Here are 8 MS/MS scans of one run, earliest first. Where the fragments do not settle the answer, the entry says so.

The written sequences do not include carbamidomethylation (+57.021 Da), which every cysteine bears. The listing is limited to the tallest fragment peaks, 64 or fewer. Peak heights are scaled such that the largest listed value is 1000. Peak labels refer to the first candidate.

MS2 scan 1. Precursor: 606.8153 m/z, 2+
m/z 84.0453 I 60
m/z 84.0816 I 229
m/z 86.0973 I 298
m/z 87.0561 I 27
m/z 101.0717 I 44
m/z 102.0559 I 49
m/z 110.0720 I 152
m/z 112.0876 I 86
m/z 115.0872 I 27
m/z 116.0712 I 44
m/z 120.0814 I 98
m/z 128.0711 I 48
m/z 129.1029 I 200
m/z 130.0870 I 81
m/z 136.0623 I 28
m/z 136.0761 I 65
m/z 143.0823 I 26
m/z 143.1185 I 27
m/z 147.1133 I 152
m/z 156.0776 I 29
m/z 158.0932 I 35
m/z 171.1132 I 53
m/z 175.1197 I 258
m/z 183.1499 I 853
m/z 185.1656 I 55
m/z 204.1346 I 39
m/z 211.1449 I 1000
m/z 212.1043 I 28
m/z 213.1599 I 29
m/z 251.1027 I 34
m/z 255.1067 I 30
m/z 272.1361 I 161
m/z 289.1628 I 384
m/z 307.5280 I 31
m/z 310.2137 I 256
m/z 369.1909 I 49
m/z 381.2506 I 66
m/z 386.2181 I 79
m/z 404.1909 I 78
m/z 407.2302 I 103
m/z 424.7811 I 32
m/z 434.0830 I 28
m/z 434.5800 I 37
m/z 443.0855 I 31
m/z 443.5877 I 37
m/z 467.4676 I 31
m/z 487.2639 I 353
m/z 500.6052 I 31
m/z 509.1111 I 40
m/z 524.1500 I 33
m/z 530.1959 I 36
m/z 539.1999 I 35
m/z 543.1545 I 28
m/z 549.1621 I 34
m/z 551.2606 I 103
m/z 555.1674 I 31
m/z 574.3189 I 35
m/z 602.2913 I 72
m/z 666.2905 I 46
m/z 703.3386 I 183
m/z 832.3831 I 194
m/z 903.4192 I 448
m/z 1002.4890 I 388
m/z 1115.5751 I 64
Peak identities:
* 175.1197 = y1 +R
* 289.1628 = y2 +N
* 386.2181 = y3 +P
* 487.2639 = y4 +T
* 602.2913 = y5 +D
* 703.3386 = y6 +T
* 832.3831 = y7 +E
* 903.4192 = y8 +A
* 1002.4890 = y9 +V
* 1115.5751 = y10 +L
* 211.1449 = b2 +PL
* 310.2137 = b3 +V
* 381.2506 = b4 +A
* 158.0932 = y1-NH3
* 272.1361 = y2-NH3
* 369.1909 = y3-NH3
* 183.1499 = a2
* 143.1185 = internal VA-CO
* 171.1132 = internal VA
* 185.1656 = internal LV-CO
* 212.1043 = internal PN
* 213.1599 = internal LV
* 84.0453 = imm. E-H2O
* 86.0973 = imm. L/I
* 87.0561 = imm. N
* 102.0559 = imm. E
* 112.0876 = imm. R-NH3
Top hit: PLVAETDTPNR
Certainty: 99%
Not ruled out: n/a
Share of listed intensity explained: 72%; Cleavages seen: 10 of 10

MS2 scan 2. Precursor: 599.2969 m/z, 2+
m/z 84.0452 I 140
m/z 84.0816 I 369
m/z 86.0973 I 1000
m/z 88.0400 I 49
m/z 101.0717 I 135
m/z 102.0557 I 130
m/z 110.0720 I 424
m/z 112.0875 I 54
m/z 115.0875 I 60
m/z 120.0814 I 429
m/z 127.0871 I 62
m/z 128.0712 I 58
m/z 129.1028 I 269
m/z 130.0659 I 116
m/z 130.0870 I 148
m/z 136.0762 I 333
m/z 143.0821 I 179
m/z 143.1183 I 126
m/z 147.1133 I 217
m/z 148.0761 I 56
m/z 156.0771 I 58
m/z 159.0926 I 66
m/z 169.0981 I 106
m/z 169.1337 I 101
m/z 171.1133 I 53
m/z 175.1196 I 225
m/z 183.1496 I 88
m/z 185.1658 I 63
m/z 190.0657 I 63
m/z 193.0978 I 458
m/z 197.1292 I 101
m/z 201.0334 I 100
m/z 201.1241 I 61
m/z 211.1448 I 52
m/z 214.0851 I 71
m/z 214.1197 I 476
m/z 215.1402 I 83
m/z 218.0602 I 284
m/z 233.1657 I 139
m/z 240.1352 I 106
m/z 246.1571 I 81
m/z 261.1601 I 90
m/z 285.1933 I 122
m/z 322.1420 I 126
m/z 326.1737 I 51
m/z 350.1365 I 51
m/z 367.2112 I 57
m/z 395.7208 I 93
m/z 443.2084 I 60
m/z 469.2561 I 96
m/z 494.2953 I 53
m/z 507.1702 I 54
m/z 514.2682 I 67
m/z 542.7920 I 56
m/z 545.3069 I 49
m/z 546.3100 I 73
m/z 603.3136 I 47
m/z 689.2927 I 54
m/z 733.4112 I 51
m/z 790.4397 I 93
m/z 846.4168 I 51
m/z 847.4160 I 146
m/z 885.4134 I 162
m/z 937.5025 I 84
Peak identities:
* 156.0771 = y1 +H
* 689.2927 = y5
* 885.4134 = y7 +PV
* 443.2084 = y7 2+
* 143.0821 = b2 +AA
* 214.1197 = b3 +A
* 115.0875 = a2
* 326.1737 = internal PVE
* 84.0452 = imm. E-H2O
* 101.0717 = imm. Q
* 102.0557 = imm. E
* 110.0720 = imm. H
* 120.0814 = imm. F
Top hit: AAAVPVEFQEH
Certainty: 45%
Not ruled out: n/a

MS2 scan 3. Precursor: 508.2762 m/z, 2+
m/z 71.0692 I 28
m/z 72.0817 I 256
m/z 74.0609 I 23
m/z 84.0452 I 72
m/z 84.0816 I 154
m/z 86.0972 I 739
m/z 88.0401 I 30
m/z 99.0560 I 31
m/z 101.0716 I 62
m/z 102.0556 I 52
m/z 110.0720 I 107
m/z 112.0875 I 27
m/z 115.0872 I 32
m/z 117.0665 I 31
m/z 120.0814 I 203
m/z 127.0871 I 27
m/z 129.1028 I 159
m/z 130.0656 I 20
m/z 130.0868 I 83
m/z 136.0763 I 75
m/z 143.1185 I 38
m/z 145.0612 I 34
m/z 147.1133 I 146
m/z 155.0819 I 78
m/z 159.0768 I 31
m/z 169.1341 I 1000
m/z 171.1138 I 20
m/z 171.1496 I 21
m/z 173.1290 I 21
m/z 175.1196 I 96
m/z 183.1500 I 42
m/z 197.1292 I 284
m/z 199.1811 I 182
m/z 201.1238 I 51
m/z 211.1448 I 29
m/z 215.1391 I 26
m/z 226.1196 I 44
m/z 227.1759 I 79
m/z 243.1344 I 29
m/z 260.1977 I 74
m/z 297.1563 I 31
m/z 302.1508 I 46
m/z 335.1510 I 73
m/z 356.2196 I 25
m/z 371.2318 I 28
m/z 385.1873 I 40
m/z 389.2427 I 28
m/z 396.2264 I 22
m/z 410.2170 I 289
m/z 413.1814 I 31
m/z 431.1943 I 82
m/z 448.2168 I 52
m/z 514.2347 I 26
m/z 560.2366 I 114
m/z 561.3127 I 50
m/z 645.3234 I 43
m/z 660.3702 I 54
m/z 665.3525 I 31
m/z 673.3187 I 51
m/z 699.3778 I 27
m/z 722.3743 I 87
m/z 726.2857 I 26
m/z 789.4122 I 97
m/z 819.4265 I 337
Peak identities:
* 147.1133 = y1 +K
* 260.1977 = y2 +L
* 389.2427 = y3 +E
* 665.3525 = y5 +FE
* 722.3743 = y6 +G
* 819.4265 = y7 +P
* 410.2170 = y7 2+
* 197.1292 = b2 +PV
* 129.1028 = y1-H2O
* 130.0868 = y1-NH3
* 371.2318 = y3-H2O
* 169.1341 = a2
* 127.0871 = internal PG-CO
* 155.0819 = internal PG
* 215.1391 = internal EL-CO
* 243.1344 = internal EL
* 302.1508 = internal PGF
* 431.1943 = internal PGFE
* 560.2366 = internal PGFEE
* 673.3187 = internal PGFEEL
* 72.0817 = imm. V
* 84.0452 = imm. E-H2O
* 84.0816 = imm. K-NH3
* 86.0972 = imm. L/I
* 102.0556 = imm. E
* 120.0814 = imm. F
Top hit: PVPGFEELK
Certainty: 99%
Not ruled out: n/a
Share of listed intensity explained: 72%; Cleavages seen: 6 of 8

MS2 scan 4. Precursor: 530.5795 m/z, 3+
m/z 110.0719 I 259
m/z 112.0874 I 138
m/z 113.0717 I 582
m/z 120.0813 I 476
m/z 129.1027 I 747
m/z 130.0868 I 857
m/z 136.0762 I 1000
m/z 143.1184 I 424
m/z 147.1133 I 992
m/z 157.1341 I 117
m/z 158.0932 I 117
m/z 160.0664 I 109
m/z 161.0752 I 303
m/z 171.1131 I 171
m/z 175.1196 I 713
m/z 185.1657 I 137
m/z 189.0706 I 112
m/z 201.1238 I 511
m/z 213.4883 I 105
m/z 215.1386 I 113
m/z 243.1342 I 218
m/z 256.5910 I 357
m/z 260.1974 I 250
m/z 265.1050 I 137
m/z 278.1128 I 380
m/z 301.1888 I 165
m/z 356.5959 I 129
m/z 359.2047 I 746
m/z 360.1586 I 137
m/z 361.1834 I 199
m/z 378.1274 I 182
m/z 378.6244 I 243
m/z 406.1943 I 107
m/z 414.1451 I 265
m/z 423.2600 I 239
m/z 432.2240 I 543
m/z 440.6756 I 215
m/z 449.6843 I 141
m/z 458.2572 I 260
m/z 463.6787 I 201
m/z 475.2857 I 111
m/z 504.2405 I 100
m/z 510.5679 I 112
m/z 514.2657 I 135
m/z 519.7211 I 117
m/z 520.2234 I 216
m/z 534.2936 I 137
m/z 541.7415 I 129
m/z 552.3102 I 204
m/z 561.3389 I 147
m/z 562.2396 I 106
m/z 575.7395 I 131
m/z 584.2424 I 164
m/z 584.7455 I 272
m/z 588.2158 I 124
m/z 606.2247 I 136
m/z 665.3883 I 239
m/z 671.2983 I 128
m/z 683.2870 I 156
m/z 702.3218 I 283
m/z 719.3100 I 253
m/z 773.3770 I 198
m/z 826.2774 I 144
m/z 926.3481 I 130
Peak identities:
* 147.1133 = y1 +K
* 260.1974 = y2 +L
* 423.2600 = y3 +Y
* 552.3102 = y4 +E
* 665.3883 = y5 +L
* 189.0706 = b2 +GM
* 458.2572 = b4 +LR
* 378.1274 = b6 2+ +ED(fe)
* 826.2774 = b7 +A
* 519.7211 = b9 2+ +VL
* 584.2424 = b10 2+ +E
* 129.1027 = y1-H2O
* 130.0868 = y1-NH3
* 534.2936 = y4-H2O
* 161.0752 = a2
* 112.0874 = imm. R-NH3
* 136.0762 = imm. Y
Top hit: GMLREDAVLEYLK with an iron(III) ion in place of three protons (+52.911 Da) (unlocalised)
Certainty: 90%
Not ruled out: n/a

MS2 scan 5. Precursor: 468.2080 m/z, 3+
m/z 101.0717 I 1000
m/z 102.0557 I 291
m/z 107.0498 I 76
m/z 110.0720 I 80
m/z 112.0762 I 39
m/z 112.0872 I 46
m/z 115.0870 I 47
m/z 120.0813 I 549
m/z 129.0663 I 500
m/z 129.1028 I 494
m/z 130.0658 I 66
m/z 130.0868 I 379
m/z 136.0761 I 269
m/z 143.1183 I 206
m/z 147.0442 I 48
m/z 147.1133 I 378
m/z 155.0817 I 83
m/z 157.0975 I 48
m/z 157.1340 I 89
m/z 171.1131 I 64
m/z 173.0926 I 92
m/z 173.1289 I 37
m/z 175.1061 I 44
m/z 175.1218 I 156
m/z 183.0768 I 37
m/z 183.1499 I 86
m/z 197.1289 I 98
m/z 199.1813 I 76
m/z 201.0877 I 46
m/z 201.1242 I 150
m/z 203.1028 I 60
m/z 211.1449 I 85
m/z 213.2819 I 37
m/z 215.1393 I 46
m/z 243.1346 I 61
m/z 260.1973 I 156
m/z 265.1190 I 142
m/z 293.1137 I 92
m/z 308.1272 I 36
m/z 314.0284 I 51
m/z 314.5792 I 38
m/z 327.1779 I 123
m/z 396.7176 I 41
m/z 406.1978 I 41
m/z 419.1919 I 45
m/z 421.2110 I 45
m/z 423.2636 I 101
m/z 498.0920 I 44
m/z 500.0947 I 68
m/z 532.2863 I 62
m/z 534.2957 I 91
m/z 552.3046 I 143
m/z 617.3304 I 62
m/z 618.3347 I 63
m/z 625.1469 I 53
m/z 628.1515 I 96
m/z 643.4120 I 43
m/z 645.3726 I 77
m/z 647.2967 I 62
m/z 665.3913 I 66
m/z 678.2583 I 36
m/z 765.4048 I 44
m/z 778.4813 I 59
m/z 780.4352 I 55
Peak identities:
* 147.1133 = y1 +K
* 260.1973 = y2 +L
* 423.2636 = y3 +Y
* 552.3046 = y4 +E
* 665.3913 = y5 +I
* 778.4813 = y6 +I
* 129.0663 = b2 +GA
* 625.1469 = b6
* 129.1028 = y1-H2O
* 130.0868 = y1-NH3
* 534.2957 = y4-H2O
* 101.0717 = a2
* 173.0926 = internal AE-CO
* 183.0768 = internal AE-H2O
* 201.0877 = internal AE
* 215.1393 = internal IE-CO
* 243.1346 = internal IE
* 265.1190 = internal EY-CO
* 293.1137 = internal EY
* 406.1978 = internal IEY
* 102.0557 = imm. E
* 136.0761 = imm. Y
Top hit: GAEADQIIEYLK + an iron(III) ion in place of three protons (+52.911 Da) (site open)
Certainty: 90%
Not ruled out: n/a

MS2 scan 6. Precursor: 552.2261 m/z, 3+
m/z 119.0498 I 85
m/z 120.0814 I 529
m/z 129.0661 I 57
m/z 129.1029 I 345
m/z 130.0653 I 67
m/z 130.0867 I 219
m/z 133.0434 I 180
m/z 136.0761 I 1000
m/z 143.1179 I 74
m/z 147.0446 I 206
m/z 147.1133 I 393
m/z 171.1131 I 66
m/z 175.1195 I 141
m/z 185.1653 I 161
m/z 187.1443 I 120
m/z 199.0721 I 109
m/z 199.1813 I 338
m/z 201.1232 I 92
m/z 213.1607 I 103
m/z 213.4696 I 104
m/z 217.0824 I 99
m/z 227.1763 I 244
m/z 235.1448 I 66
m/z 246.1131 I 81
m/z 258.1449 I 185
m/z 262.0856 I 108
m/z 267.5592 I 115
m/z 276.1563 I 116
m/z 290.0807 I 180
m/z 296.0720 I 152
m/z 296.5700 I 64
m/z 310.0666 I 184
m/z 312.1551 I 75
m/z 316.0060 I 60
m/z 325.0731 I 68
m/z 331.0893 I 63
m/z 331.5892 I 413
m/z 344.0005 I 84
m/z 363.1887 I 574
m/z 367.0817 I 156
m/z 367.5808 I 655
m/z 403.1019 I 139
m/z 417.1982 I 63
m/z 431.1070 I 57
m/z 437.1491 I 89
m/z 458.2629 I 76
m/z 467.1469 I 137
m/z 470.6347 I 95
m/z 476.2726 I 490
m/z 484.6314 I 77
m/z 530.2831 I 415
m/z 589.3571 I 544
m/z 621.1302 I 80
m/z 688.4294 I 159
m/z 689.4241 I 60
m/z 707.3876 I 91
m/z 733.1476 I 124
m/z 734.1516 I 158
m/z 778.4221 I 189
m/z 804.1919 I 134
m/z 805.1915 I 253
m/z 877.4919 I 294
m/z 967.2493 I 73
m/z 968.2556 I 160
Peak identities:
* 147.1133 = y1 +K
* 276.1563 = y2 +E
* 363.1887 = y3 +S
* 476.2726 = y4 +L
* 589.3571 = y5 +L
* 688.4294 = y6 +V
* 290.0807 = b2 +CE
* 437.1491 = b3 +F
* 733.1476 = b5 +QD(fe)
* 804.1919 = b6 +A
* 967.2493 = b7 +Y
* 129.1029 = y1-H2O
* 130.0867 = y1-NH3
* 258.1449 = y2-H2O
* 458.2629 = y4-H2O
* 133.0434 = a1
* 262.0856 = a2
* 185.1653 = internal VL-CO
* 199.0721 = internal SE-H2O
* 199.1813 = internal LL-CO
* 201.1232 = internal LS
* 213.1607 = internal VL
* 217.0824 = internal SE
* 227.1763 = internal LL
* 120.0814 = imm. F
* 136.0761 = imm. Y
Top hit: CEFQDAYVLLSEK + an iron(III) ion in place of three protons (+52.911 Da) (site open)
Certainty: 90%
Not ruled out: n/a

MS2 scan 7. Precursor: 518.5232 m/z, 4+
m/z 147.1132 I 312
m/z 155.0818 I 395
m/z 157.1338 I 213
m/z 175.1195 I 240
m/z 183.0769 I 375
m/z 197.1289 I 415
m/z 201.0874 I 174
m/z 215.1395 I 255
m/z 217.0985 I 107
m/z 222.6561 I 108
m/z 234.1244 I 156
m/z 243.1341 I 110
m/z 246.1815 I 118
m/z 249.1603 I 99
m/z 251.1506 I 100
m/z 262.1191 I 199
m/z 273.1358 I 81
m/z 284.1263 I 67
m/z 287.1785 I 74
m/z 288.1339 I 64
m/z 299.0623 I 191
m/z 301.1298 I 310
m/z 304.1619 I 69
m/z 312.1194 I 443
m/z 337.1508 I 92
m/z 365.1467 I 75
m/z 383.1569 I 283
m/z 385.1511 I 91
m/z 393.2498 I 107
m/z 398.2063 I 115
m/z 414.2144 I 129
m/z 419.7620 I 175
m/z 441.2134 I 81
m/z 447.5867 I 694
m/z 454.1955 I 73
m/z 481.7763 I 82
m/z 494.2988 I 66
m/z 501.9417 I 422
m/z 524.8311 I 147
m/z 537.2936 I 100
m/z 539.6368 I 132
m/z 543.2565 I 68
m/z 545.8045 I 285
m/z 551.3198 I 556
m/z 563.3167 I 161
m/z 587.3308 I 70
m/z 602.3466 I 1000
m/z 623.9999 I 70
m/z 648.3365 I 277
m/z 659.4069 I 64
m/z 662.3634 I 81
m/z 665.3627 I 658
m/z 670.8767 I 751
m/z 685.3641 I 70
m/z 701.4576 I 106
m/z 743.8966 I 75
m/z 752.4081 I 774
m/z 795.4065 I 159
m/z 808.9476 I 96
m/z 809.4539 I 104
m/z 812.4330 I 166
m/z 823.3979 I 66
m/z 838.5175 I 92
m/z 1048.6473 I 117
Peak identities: none
Top hit: no peptide assigned

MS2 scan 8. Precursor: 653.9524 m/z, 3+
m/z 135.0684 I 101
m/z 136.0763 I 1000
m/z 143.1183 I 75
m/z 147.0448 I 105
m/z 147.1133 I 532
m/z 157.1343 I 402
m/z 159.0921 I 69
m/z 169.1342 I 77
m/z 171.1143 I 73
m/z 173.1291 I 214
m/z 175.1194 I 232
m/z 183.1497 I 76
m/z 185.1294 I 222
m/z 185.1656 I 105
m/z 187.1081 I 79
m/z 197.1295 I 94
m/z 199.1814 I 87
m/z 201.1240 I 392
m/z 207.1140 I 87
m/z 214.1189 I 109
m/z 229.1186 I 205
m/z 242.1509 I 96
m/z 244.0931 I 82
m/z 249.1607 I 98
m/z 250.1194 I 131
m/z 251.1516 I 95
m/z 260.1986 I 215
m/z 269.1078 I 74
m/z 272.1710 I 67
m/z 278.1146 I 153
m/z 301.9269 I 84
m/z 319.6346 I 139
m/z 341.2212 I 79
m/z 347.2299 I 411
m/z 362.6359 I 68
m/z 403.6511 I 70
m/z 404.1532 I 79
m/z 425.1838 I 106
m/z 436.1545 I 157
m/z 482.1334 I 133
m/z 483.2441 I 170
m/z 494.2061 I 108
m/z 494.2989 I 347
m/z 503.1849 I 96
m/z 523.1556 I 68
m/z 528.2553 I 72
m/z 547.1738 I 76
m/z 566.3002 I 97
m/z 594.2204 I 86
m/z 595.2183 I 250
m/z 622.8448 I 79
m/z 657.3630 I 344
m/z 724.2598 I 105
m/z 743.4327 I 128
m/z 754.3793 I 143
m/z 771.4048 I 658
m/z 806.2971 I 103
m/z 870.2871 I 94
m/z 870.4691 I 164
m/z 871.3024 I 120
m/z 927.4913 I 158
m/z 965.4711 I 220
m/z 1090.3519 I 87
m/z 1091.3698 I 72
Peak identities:
* 147.1133 = y1 +K
* 260.1986 = y2 +I
* 347.2299 = y3 +S
* 494.2989 = y4 +F
* 657.3630 = y5 +Y
* 771.4048 = y6 +N
* 870.4691 = y7 +V
* 927.4913 = y8 +G
* 185.1294 = b2 +IA
* 594.2204 = b5 +QD(fe)L
* 870.2871 = b7 +EM(ox)
* 754.3793 = y6-NH3
* 806.2971 = b7-CH4SO
* 157.1343 = a2
* 173.1291 = internal SI-CO
* 201.1240 = internal SI
* 214.1189 = internal VN
* 250.1194 = internal NY-CO
* 278.1146 = internal NY
* 425.1838 = internal NYF
* 136.0763 = imm. Y
Top hit: IAQDLEM(ox)YGVNYFSIK with an iron(III) ion in place of three protons (+52.911 Da) (unlocalised)
Certainty: 90%
Not ruled out: n/a

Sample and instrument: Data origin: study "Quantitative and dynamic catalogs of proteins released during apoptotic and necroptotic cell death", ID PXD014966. Organism of origin: Homo sapiens. Sample details: time: 7 h; method: label-free. The peptides result from digestion with trypsin. The peptide ions were fragmented by HCD.